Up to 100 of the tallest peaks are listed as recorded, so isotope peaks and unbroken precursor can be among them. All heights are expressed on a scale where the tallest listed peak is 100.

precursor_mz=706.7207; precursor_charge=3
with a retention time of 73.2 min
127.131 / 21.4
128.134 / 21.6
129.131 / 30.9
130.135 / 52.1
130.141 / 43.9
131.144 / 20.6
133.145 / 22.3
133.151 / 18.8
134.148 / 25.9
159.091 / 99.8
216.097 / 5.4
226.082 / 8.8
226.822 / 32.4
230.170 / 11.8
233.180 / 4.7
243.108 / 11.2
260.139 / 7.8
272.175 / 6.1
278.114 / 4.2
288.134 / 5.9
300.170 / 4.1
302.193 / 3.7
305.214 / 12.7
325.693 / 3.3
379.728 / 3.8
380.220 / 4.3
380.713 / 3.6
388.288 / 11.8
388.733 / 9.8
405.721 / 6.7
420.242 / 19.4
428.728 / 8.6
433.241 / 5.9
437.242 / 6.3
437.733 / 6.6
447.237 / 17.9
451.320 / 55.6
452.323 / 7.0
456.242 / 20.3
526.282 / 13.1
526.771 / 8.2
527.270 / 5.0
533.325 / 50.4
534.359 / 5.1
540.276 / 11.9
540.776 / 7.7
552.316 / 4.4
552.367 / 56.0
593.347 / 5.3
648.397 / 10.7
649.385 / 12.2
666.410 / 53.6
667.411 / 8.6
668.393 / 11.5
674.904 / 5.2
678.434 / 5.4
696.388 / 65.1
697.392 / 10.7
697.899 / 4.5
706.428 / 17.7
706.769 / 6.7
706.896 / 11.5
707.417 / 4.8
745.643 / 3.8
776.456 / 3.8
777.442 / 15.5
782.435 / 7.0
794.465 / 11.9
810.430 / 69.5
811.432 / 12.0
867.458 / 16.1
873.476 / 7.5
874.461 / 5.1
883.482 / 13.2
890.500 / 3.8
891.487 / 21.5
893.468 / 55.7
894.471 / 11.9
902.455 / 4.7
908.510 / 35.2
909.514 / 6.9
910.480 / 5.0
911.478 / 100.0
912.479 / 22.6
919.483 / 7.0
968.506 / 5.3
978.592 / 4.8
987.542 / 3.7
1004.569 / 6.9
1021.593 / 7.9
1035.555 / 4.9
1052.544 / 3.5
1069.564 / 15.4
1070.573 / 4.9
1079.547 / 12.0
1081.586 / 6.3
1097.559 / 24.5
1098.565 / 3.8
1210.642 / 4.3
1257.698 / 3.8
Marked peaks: 127.131 [reporter], 128.134 [reporter], 129.131 [reporter], 130.135 [reporter], 130.141 [reporter], 131.144 [reporter], 133.145 [reporter], 133.151 [reporter], 134.148 [reporter], 159.091 [immonium W], 216.097 [int NT], 243.108 [int NQ], 260.139 [int TW-28], 272.175 [int WI-28], 278.114 [int YN], 288.134 [int TW], 300.170 [int WI], 305.214 [tag ion], 388.733 [y4-18^2+], 420.242 [b1], 451.320 [y1], 452.323 [y1 iso1], 533.325 [b2], 534.359 [y2-18], 552.367 [y2], 648.397 [y3-18], 649.385 [y3-17], 666.410 [y3], 667.411 [y3 iso1], 668.393 [a3], 696.388 [b3], 697.392 [b3 iso1], 776.456 [y4-18], 777.442 [y4-17], 782.435 [a4], 794.465 [y4], 810.430 [b4], 811.432 [b4 iso1], 883.482 [a5], 890.500 [y5-18], 891.487 [y5-17], 893.468 [b5-18], 894.471 [b5-18 iso1], 908.510 [y5], 909.514 [y5 iso1], 911.478 [b5], 912.479 [b5 iso1], 1004.569 [y6-17], 1021.593 [y6], 1069.564 [a6], 1070.573 [a6 iso1], 1079.547 [b6-18], 1097.559 [b6], 1098.565 [b6 iso1], 1210.642 [b7]
Peptide call: [+304.2071]-DLYNTWINQNTK[+304.2071] [very strong]
Theoretical neutral mass: 2117.1402 Da | Cleavages seen: 11 of 11 | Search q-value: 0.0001 | Taxon: Bdellovibrio bacteriovorus | Measured neutral mass: 2117.140 Da

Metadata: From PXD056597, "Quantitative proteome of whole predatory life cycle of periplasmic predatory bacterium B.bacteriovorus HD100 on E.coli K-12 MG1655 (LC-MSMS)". Sampled organism(s): Bdellovibrio bacteriovorus HD100. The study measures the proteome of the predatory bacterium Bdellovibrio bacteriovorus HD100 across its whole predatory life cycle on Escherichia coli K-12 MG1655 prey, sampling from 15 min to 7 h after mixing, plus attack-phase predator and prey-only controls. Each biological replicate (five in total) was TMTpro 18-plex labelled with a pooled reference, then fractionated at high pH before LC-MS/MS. Experimental condition: strain: HD100 and K-12 MG1655; material: cell pellet; genotype: wild type; medium: Ca/HEPES buffer. The peptides result from digestion with trypsin. Data were collected on Orbitrap Fusion Lumos.